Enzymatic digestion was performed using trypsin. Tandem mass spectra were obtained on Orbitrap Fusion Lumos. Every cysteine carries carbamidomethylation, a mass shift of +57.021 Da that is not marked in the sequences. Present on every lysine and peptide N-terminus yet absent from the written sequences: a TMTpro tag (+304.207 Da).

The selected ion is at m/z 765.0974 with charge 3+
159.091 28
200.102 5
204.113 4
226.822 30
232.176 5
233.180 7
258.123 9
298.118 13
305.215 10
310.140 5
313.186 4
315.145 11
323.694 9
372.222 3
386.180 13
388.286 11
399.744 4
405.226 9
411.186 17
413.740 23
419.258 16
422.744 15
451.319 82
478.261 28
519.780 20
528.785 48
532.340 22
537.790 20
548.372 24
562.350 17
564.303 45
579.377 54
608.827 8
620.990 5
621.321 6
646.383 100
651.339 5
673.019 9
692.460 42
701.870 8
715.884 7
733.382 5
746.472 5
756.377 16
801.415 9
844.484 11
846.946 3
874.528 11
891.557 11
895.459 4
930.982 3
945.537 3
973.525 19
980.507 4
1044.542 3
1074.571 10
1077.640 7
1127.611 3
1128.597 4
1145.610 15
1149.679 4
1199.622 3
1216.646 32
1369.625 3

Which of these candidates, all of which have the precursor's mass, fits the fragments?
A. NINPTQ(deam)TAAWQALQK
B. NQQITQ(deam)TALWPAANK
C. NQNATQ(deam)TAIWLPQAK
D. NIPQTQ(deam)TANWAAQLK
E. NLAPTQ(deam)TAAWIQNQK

Which one? A, NINPTQ(deam)TAAWQALQK.

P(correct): 0.99
Fragment annotation: 451.319 y1 +K, 579.377 y2 +Q, 692.460 y3 +L, 891.557 y5 +QA, 1077.640 y6 +W, 419.258 b1 +N, 532.340 b2 +I, 646.383 b3 +N, 844.484 b5 +PT, 973.525 b6 +Q(deam), 1074.571 b7 +T, 1145.610 b8 +A, 1216.646 b9 +A, 562.350 y2-17, 746.472 y4-17, 874.528 y5-17, 1199.622 b9-17, 945.537 a6, 200.102 int. QA, 258.123 int. AW, 313.186 int. QAL, 315.145 int. WQ, 386.180 int. AWQ, 159.091 imm(W), 305.215 tag ion